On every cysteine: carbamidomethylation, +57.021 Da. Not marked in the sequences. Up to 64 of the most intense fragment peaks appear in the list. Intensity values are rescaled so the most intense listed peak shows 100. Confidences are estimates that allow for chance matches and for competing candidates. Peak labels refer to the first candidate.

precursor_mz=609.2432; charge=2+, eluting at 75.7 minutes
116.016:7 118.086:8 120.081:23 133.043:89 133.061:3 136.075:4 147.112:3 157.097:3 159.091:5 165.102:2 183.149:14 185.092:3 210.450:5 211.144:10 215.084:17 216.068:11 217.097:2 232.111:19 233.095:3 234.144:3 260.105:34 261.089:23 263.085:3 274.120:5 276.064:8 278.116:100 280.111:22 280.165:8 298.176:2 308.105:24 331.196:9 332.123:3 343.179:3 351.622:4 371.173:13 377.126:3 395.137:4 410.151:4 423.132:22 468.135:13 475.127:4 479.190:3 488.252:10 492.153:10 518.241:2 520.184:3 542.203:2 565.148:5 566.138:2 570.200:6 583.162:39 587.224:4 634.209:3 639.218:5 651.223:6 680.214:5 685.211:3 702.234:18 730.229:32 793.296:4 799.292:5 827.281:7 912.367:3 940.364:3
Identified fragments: 118.086 y1, 278.116 y2, 488.252 y4, 308.105 b2, 468.135 b3, 583.162 b4, 730.229 b5, 827.281 b6, 940.364 b7, 260.105 y2-H2O, 565.148 b4-H2O, 133.043 a1, 280.111 a2, 702.234 a5, 799.292 a6, 912.367 a7, 183.149 int. PI-CO, 211.144 int. PI, 274.120 int. IC, 276.064 int. CD, 371.173 int. PIC, 423.132 int. FCD, 518.241 int. FPIC, 520.184 int. CDFP, 570.200 int. FCDF, 120.081 imm. F
Candidate sequences:
1. CFCDFPICV (high, 99%)
Chemical formula: C53H76N12O15S3
Theoretical neutral mass: 1216.4715 Da
Error: +0.3 ppm
Share of listed intensity explained: 71%
Protein: Cysteine-rich motor neuron 1 protein-like (LOC116286641, A0A6P8GZY7)
Protein positions: 167-175
Stretches of unproven order: C1-F2

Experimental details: The sample material stems from Actinia fragacea. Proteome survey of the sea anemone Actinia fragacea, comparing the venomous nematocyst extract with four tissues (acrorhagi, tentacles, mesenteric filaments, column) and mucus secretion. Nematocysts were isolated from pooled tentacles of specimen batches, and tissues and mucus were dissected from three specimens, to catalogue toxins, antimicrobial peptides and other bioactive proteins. Sample details: material: nematocysts; extract: SDT buffer protein extract, trypsin digest. The digestion used trypsin. Analysis was carried out on Q Exactive HF.